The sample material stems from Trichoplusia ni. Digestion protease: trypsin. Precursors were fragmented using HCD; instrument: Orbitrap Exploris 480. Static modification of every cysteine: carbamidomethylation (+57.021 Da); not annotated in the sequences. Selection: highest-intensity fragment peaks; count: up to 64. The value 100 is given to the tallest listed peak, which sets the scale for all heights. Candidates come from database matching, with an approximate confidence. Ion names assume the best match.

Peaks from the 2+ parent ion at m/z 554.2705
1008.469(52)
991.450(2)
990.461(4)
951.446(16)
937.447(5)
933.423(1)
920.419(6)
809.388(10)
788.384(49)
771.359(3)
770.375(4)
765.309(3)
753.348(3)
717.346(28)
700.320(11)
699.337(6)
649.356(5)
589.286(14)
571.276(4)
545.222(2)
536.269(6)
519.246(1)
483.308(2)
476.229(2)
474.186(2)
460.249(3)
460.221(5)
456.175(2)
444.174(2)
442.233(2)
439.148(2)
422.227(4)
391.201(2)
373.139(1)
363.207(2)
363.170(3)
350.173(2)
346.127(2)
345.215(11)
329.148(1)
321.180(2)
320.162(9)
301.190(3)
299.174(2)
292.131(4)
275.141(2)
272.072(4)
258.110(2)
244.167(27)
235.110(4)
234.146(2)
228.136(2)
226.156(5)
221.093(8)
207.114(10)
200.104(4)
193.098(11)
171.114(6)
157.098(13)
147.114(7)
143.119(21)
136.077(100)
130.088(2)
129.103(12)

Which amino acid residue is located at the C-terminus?
The residue is lysine (K).

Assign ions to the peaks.
y1 +K = 147.114, y2 +P = 244.167, y3 +T = 345.215, y5 +ED = 589.286, y6 +Q = 717.346, y7 +A = 788.384, y8 +Y = 951.446, y8 2+ = 476.229, y9 +G = 1008.469, b2 +VG = 157.098, b3 +Y = 320.162, b4 +A = 391.201, y1-NH3 = 130.088, y2-H2O = 226.156, y4-H2O = 442.233, y5-H2O = 571.276, y6-H2O = 699.337, y6-NH3 = 700.320, y6-H2O 2+ = 350.173, y7-H2O = 770.375, y7-NH3 = 771.359, y9-H2O = 990.461, y9-NH3 = 991.450, a2 = 129.103, a4 = 363.207, int(GY-CO) = 193.098, int(AQ) = 200.104, int(YA-CO) = 207.114, int(GY) = 221.093, int(YA) = 235.110, int(QE) = 258.110, int(GYA) = 292.131, int(AQE) = 329.148, int(EDT) = 346.127, int(YAQ) = 363.170, int(QED) = 373.139, int(AQED) = 444.174, int(QEDT) = 474.186, imm Y = 136.077

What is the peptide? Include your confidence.
* VGYAQEDTPK (prob. 0.99)